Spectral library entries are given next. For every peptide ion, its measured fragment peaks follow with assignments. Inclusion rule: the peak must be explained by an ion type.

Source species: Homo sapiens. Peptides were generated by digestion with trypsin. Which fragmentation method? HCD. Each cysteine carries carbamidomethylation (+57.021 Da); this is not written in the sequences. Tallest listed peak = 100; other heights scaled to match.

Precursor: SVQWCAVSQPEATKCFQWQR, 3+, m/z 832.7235
101.07 65 = Q immonium | 102.06 10 = E immonium | 120.08 41 = F immonium | 133.04 16 = C(cam) immonium | 143.12 12 = int. AV-CO
159.09 28 = W immonium | 159.11 100 = a2 | 171.11 12 = int. AV | 175.12 30 = y1 | 187.11 52 = b2
204.08 12 = int. CA-CO | 216.10 19 = int. SQ | 227.10 22 = int. PE | 228.13 9 = int. VQ | 232.07 26 = int. CA
298.14 17 = b3-NH3 | 303.18 9 = y2 | 315.17 43 = b3 | 331.14 31 = int. CAV | 347.11 16 = int. WC
418.15 18 = int. WCA | 489.26 13 = y3 | 612.80 9 = y9++ | 617.32 11 = y4 | 725.85 55 = y11++
764.38 17 = y5 | 780.87 10 = y12-H2O++ | 781.37 22 = y12-NH3++ | 882.93 13 = y14++ | 883.43 17 = y14++ 13C
918.44 22 = y15++ | 924.41 42 = y6 | 998.46 23 = y16++ | 1052.51 21 = y7 | 1091.50 13 = y17++
1153.56 25 = y8 | 1224.59 24 = y9 | 1450.69 88 = y11 | 1665.78 15 = y13
Assignment confidence: confident, 99%

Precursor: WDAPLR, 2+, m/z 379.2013
141.10 2 = int. AP-CO | 158.09 2 = y1-NH3 | 159.09 60 = W immonium | 169.10 2 = int. AP | 175.12 32 = y1
211.14 2 = int. PL | 271.18 2 = y2-NH3 | 284.12 13 = int. DAP | 288.20 7 = y2 | 302.11 7 = b2
368.23 15 = y3-NH3 | 370.69 37 = parent-NH3++ | 385.25 40 = y3 | 397.21 8 = int. DAPL | 438.28 2 = y4-H2O
439.27 5 = y4-NH3 | 456.29 100 = y4 | 553.31 6 = y5-H2O | 571.32 93 = y5
Assignment confidence: confident, 99%